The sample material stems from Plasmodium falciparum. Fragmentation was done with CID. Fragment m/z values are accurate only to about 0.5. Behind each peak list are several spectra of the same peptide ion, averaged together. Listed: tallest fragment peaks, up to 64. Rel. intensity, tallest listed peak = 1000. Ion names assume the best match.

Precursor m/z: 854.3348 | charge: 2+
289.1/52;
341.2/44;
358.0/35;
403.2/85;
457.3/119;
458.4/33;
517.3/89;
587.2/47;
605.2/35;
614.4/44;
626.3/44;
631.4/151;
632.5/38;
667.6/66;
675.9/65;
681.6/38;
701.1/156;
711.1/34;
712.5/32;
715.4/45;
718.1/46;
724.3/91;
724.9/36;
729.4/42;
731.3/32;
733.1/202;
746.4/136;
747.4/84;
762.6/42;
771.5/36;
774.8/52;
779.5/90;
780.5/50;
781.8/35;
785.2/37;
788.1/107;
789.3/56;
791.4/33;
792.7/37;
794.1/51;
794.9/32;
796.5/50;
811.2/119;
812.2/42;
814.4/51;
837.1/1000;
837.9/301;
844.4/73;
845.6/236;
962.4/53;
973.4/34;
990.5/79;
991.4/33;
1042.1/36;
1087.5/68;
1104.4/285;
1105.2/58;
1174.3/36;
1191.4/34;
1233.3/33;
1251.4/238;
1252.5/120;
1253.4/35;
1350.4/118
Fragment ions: 289.1 -> y2; 341.2 -> b3-NH3; 403.2 -> y3; 457.3 -> b4; 458.4 -> b4 isotope; 517.3 -> y4; 587.2 -> b5-NH3; 614.4 -> y5-NH3; 626.3 -> y10++; 631.4 -> y5; 632.5 -> y5 isotope; 675.9 -> y11++; 729.4 -> y6-NH3; 733.1 -> y12++; 746.4 -> y6; 747.4 -> y6 isotope; 844.4 -> y7-NH3; 845.6 -> precursor-H2O++; 962.4 -> b8; 973.4 -> y8-NH3; 990.5 -> y8; 991.4 -> y8 isotope; 1087.5 -> y9-NH3; 1104.4 -> y9; 1105.2 -> y9 isotope; 1191.4 -> b10; 1251.4 -> y10; 1252.5 -> y10 isotope; 1350.4 -> y11
Candidates: {"NENVM[Oxidation]NEDDNNNNR": "99%"}
Mods: oxidation on M5
Calculated mass: 1706.6551 Da
Bonds covered: 10 of 13
Order not fixed by the main ion series: N1-E2, E7-D8, N13-R14